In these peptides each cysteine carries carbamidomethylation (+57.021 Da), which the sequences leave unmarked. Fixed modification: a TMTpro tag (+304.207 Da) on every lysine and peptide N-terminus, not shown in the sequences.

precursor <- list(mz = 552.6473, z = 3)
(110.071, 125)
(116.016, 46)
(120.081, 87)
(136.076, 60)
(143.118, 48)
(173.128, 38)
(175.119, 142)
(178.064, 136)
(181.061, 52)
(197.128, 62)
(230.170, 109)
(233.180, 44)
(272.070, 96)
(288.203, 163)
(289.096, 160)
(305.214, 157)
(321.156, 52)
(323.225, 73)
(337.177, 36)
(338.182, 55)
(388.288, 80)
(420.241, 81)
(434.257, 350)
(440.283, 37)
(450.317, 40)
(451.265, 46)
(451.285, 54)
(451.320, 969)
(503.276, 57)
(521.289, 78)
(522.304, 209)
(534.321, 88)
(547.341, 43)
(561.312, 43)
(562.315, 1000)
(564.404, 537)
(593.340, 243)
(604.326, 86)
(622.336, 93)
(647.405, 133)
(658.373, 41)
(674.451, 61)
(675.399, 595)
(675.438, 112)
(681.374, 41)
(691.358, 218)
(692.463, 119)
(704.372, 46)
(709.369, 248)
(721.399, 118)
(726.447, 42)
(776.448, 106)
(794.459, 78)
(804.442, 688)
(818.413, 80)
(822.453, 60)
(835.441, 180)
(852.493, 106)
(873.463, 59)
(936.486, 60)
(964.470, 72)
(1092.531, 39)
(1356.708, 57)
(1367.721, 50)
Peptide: EQLECQLK, firm
PTMs: only the fixed ones
Elemental formula: C59[13C]14H124N14[15N]4O22S
Theoretical neutral mass: 1654.9209 Da
Error: -0.5 ppm
Intensity explained: 57%
Residues whose order the peaks leave open: none
Ions assigned: {"y1": 451.32, "y2": 564.40, "y3": 692.46, "y4": 852.49, "b1": 434.26, "b2": 562.32, "b3": 675.40, "b4": 804.44, "b5": 964.47, "b6": 1092.53, "y3-H2O": 674.45, "y3-NH3": 675.44, "b3-NH3": 658.37, "a2": 534.32, "a3": 647.41, "a4": 776.45, "CQ internal": 289.10, "intact tag": 305.21}

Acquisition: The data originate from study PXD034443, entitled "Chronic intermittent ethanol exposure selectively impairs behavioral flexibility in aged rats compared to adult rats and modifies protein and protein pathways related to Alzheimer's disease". The biological source of the sample is Rattus norvegicus. Experimental condition: material: hippocampus; time: young adult (8 weeks old at start); tmt mix: ethanol gavage and water gavage rats; fraction: 21. The enzyme used for digestion was trypsin. MS/MS acquired on Q Exactive HF.